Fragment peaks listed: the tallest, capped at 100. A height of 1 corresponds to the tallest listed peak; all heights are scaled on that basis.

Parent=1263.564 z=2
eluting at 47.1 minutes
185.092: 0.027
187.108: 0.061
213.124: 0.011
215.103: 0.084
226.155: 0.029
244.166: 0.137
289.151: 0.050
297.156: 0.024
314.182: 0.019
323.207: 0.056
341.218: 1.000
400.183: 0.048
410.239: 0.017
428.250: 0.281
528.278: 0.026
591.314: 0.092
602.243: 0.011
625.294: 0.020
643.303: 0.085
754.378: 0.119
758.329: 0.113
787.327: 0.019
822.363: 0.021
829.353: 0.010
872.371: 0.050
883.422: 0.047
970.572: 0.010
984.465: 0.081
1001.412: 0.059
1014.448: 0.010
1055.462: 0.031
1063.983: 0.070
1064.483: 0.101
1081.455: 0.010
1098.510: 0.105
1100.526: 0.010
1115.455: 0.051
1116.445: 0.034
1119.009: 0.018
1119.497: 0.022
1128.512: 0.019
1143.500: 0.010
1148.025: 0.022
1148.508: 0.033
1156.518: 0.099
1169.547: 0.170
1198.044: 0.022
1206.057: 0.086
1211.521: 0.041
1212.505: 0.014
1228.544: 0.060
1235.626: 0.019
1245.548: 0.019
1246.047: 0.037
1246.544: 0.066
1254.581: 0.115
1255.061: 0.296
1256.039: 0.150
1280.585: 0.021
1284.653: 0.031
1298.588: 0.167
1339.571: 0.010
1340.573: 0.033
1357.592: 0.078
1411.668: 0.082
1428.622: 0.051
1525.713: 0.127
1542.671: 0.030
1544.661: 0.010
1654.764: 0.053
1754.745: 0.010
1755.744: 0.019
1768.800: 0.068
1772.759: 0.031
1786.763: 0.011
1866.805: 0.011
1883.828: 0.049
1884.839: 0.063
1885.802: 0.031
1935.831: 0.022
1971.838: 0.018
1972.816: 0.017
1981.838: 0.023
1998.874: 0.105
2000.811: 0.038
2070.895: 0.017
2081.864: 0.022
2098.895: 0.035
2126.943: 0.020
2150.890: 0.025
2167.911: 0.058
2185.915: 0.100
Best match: no reliable match
Observed mass: 2525.113 Da

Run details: Organism(s): Methylocystis hydrogenophila. Experimental condition: strain: SC2; material: cells. enzyme=trypsin. Measurements were performed with Q Exactive as the instrument.